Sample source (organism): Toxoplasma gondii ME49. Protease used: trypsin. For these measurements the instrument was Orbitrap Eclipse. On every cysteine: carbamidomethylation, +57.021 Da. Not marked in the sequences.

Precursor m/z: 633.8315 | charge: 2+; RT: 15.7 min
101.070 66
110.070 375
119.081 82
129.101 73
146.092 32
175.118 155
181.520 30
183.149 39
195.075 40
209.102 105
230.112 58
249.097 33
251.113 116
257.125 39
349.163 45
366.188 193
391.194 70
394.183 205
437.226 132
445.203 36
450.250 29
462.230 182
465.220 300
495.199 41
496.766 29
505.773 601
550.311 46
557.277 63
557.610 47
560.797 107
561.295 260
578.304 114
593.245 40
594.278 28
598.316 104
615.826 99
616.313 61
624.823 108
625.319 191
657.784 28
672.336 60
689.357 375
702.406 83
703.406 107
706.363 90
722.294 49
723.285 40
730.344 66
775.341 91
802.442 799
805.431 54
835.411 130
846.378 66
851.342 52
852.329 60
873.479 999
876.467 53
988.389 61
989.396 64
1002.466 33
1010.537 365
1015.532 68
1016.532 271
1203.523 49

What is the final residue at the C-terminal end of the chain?
That is arginine (R).

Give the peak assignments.
175.118 -> y1 +R | 391.194 -> y3 +SE | 462.230 -> y4 +A | 561.295 -> y5 +V | 689.357 -> y6 +Q | 802.442 -> y7 +L | 873.479 -> y8 +A | 1010.537 -> y9 +H | 505.773 -> y9^2+ | 598.316 -> y11^2+ +GQ | 257.125 -> b3 +AGQ | 394.183 -> b4 +H | 465.220 -> b5 +A | 578.304 -> b6 +L | 706.363 -> b7 +Q | 805.431 -> b8 +V | 876.467 -> b9 +A | 445.203 -> y4-NH3 | 672.336 -> y6-NH3 | 496.766 -> y9-H2O^2+ | 560.797 -> y10-H2O^2+ | 101.070 -> a2 | 366.188 -> a4 | 437.226 -> a5 | 550.311 -> a6 | 624.823 -> prec-H2O^2+ | 625.319 -> prec-NH3^2+ | 209.102 -> internal HA | 110.070 -> imm. H

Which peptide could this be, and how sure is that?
{"AGQHALQVASER": "high"}

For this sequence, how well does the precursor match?
+0.6 ppm, based on a calculated m/z of 633.8311.

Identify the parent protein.
HEAT repeat-containing protein 1 (TGME49_311030, A0A125YY44), residues 493 to 504.

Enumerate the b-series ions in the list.
b3, b4, b5, b6, b7, b8 and b9.